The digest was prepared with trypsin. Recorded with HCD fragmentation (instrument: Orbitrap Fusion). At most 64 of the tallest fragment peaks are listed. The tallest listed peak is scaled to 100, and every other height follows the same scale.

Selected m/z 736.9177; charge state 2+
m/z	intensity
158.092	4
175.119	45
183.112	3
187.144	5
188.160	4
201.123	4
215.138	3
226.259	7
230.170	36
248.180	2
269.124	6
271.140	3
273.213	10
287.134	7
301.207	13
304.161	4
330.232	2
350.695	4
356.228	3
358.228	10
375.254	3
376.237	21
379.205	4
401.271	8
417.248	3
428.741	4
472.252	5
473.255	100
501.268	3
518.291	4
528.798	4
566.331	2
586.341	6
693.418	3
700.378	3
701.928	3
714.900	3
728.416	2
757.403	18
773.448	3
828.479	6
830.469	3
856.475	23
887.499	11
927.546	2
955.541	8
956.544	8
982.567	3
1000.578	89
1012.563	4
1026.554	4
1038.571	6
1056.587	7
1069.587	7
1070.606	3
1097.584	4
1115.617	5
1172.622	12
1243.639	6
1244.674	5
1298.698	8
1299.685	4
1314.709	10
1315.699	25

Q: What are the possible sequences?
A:
1. [+229.1629]-AGN[+0.9840]LGGGVVTIER (99%)

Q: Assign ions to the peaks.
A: 158.092 -> y1-NH3 | 175.119 -> y1 | 183.112 -> int. VT-H2O | 187.144 -> int. TI-CO | 201.123 -> int. VT | 215.138 -> int. TI | 230.170 -> intact tag | 271.140 -> int. GGGV | 273.213 -> a1 | 287.134 -> y2-NH3 | 301.207 -> b1 | 304.161 -> y2 | 330.232 -> a2 | 358.228 -> b2 | 417.248 -> y3 | 473.255 -> b3 | 501.268 -> y4-NH3 | 518.291 -> y4 | 586.341 -> b4 | 700.378 -> b6 | 728.416 -> parent-NH3++ | 757.403 -> b7 | 773.448 -> y7 | 828.479 -> a8 | 830.469 -> y8 | 856.475 -> b8 | 887.499 -> y9 | 927.546 -> a9 | 955.541 -> b9 | 956.544 -> b9 M+1 | 982.567 -> y10-H2O | 1000.578 -> y10 | 1038.571 -> b10-H2O | 1056.587 -> b10 | 1097.584 -> y11-H2O | 1115.617 -> y11 | 1172.622 -> y12 | 1298.698 -> b12

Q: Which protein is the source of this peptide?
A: Large ribosomal subunit protein eL22 (RPL22, P35268), residues 53 to 65.

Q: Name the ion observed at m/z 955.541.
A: Peak at m/z 955.541, assigned b9: the first 9 residues (AGNLGGGVV), charge 1+.